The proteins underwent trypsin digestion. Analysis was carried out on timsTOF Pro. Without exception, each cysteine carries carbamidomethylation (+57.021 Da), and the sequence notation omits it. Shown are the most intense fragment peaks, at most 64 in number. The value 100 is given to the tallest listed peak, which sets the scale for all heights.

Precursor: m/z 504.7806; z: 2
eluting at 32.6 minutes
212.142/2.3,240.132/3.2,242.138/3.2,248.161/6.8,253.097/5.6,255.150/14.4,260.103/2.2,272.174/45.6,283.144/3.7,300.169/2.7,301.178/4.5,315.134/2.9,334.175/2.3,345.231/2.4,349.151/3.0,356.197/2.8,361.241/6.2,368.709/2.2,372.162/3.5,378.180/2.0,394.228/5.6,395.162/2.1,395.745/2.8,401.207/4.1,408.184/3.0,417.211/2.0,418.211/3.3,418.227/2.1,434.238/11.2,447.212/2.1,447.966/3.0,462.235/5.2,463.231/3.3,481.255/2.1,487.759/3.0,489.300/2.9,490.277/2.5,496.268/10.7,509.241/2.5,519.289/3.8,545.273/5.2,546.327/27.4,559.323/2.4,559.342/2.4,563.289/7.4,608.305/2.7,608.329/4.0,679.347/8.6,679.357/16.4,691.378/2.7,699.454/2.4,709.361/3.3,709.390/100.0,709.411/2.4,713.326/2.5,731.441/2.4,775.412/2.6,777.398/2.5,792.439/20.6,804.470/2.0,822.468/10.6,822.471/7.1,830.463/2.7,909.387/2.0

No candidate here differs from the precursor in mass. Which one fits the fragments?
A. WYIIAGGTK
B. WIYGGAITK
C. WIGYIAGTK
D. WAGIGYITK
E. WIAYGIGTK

B
The b and y ion matches total 4 for A, 8 for B, 5 for C, 3 for D and 4 for E.

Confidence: 99%
Fragment matches:
248.161 y2
361.241 y3
489.300 y5
546.327 y6
709.390 y7
822.471 y8
300.169 b2
463.231 b3
691.378 y7-H2O
804.470 y8-H2O
272.174 a2
496.268 precursor-NH3 2+
334.175 internal IYG
349.151 internal YGGA